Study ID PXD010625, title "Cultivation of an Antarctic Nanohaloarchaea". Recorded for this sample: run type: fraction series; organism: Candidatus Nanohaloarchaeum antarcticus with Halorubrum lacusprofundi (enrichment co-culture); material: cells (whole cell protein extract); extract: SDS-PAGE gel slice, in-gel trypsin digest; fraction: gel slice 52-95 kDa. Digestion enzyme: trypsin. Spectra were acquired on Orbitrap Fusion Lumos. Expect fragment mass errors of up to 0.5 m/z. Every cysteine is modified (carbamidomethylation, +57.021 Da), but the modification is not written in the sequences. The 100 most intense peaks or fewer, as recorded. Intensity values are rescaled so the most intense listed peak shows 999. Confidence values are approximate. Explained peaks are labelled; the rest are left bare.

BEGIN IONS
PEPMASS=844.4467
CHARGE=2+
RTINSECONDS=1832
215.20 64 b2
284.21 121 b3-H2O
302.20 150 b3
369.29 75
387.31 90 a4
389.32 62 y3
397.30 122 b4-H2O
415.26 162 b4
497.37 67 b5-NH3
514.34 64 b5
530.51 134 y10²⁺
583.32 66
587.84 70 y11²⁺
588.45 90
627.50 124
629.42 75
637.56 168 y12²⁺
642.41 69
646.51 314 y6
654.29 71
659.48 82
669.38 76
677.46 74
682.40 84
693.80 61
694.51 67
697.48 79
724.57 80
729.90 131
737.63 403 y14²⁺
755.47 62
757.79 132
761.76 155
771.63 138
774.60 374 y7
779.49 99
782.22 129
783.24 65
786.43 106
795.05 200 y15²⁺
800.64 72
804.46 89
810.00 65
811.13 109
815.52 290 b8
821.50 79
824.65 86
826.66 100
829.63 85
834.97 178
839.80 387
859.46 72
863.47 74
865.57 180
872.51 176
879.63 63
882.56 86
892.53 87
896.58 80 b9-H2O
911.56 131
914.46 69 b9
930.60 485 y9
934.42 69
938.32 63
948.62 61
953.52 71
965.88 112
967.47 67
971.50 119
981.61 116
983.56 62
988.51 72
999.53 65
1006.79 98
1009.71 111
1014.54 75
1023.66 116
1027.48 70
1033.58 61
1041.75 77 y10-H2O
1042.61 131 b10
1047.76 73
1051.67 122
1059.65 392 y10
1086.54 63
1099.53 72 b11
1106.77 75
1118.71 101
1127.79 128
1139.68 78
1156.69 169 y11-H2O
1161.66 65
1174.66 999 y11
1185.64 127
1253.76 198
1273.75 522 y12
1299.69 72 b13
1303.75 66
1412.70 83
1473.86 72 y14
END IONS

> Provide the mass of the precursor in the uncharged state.
The expression (m/z − 1.00728) × 2 evaluates to 1686.879 Da.

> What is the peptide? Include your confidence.
VDSLVDEGVKGAETIR - 99%

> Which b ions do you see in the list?
b2, b3, b4, b5, b8, b9, b10, b11 and b13.

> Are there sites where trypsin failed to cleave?
The missed-cleavage count is 1, with no cut after K10.

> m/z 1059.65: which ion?
Peak at m/z 1059.65, assigned y10: the last 10 residues (EGVKGAETIR), charge 1+.